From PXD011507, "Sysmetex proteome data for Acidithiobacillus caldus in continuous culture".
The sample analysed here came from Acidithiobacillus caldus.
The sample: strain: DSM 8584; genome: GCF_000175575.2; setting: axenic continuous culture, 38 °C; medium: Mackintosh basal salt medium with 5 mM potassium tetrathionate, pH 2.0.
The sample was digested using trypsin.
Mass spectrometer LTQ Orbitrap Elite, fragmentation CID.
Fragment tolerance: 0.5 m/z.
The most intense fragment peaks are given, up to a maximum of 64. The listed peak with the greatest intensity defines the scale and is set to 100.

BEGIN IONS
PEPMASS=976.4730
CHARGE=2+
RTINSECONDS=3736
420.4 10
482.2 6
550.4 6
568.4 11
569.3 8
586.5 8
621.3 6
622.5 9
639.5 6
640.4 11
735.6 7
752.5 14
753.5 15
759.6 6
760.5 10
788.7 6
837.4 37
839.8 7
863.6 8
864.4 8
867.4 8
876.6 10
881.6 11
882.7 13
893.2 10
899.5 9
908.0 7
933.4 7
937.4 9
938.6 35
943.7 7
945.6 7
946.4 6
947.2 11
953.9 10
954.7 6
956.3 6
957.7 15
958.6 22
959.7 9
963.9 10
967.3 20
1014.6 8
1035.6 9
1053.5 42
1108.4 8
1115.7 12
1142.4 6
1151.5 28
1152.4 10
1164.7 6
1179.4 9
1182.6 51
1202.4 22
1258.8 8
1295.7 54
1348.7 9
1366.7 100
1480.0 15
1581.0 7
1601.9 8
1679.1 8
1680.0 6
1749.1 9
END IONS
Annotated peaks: 482.2 -> y(4) | 837.4 -> y(7) +PEE | 938.6 -> y(8) +T | 1053.5 -> y(9) +D | 1182.6 -> y(10) +E | 1295.7 -> y(11) +L | 1366.7 -> y(12) +A | 1480.0 -> y(13) +I | 1581.0 -> y(14) +T | 876.6 -> y(16)^2 +GN | 586.5 -> b(6) | 899.5 -> b(9) +ALE | 1014.6 -> b(10) +D | 1115.7 -> b(11) +T | 1601.9 -> b(15) | 1035.6 -> y(9)-18 | 1164.7 -> y(10)-18 | 1348.7 -> y(12)-18 | 568.4 -> b(6)-18 | 639.5 -> b(7)-18 | 640.4 -> b(7)-17 | 752.5 -> b(8)-18 | 753.5 -> b(8)-17 | 881.6 -> b(9)-18
Candidate: SLGNTIALEDTPEEMFGK (confident, 99%)
Modifications: none
Molecular formula: C84H134N20O31S
Calculated monoisotopic mass: 1950.9245 Da
Error: +3.6 ppm
Protein match: Tyrosine--tRNA ligase (tyrS, A0A1E7YQ47)